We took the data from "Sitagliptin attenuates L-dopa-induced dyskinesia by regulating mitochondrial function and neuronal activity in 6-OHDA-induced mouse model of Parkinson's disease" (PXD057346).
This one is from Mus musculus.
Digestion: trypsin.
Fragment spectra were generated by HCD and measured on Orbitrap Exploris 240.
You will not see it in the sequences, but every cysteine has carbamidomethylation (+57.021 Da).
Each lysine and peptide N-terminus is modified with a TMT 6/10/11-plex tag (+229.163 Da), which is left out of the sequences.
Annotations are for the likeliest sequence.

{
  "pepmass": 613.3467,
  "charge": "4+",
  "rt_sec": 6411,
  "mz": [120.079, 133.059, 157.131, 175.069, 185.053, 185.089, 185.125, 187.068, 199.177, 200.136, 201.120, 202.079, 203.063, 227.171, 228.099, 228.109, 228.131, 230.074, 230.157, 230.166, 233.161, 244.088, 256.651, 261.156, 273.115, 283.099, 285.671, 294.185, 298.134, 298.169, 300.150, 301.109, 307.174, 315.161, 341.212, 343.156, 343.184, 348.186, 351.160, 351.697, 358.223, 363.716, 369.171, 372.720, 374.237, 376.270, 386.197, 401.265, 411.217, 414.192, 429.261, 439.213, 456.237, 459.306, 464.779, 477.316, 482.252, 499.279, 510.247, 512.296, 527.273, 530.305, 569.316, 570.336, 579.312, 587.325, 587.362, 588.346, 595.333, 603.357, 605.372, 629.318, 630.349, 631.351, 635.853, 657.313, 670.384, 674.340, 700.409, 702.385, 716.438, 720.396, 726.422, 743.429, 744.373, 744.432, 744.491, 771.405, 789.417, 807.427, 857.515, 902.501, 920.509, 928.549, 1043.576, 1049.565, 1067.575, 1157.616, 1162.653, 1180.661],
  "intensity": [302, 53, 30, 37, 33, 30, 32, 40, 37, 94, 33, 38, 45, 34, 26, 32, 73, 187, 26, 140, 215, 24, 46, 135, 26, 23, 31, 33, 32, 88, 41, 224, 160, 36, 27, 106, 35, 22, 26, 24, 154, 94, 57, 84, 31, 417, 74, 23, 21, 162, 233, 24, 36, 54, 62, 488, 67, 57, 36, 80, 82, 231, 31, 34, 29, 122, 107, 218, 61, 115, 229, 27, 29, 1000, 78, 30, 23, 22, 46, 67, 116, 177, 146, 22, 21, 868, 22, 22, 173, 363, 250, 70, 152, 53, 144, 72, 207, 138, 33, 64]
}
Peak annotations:
| m/z | ion |
|---|---|
| 120.079 | immonium F |
| 157.131 | int. IA-CO |
| 175.069 | int. SD-CO |
| 185.053 | int. SD-H2O |
| 185.125 | int. IA |
| 187.068 | int. AD |
| 199.177 | int. II-CO |
| 200.136 | int. NI-CO |
| 201.120 | int. LS |
| 202.079 | int. DN-CO |
| 203.063 | int. SD |
| 227.171 | int. II |
| 228.131 | int. NI |
| 230.074 | int. DN |
| 230.157 | y2-H2O++ |
| 230.166 | cleaved tag |
| 233.161 | int. IF-CO |
| 244.088 | int. DQ |
| 261.156 | int. IF |
| 294.185 | y3-H2O++ |
| 300.150 | int. IAD |
| 301.109 | int. ADN |
| 341.212 | int. NII |
| 343.156 | int. DNI |
| 348.186 | int. FLS |
| 351.697 | y4-H2O++ |
| 358.223 | b1+ |
| 374.237 | int. IIF |
| 376.270 | y1+ |
| 401.265 | a2+ |
| 414.192 | int. IADN |
| 429.261 | b2+ |
| 456.237 | int. DNII |
| 459.306 | y2-H2O+ |
| 477.316 | y2+ |
| 512.296 | b3-H2O+ |
| 530.305 | b3+ |
| 587.362 | y3-H2O+ |
| 588.346 | y3-NH3+ |
| 603.357 | a4+ |
| 605.372 | y3+ |
| 631.351 | b4+ |
| 702.385 | y4-H2O+ |
| 716.438 | a5+ |
| 720.396 | y4+ |
| 726.422 | b5-H2O+ |
| 744.432 | b5+ |
| 789.417 | y5-H2O+ |
| 807.427 | y5+ |
| 857.515 | b6+ |
| 902.501 | y6-H2O+ |
| 920.509 | y6+ |
| 928.549 | b7+ |
| 1043.576 | b8+ |
| 1049.565 | y7-H2O+ |
| 1067.575 | y7+ |
| 1157.616 | b9+ |
| 1162.653 | y8-H2O+ |
| 1180.661 | y8+ |
Sequences that fit:
* QATTIIADNIIFLSDQTK | firm, 99%
Calculated mass: 2449.3834 Da; Precursor error: -10.5 ppm; Share of listed intensity explained: 82%; Bond coverage: 17 of 17; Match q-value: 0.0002; Protein: Single-stranded DNA-binding protein (Ssbp1, Q8R2K3); Position in protein: 128-145; Organism: Mus musculus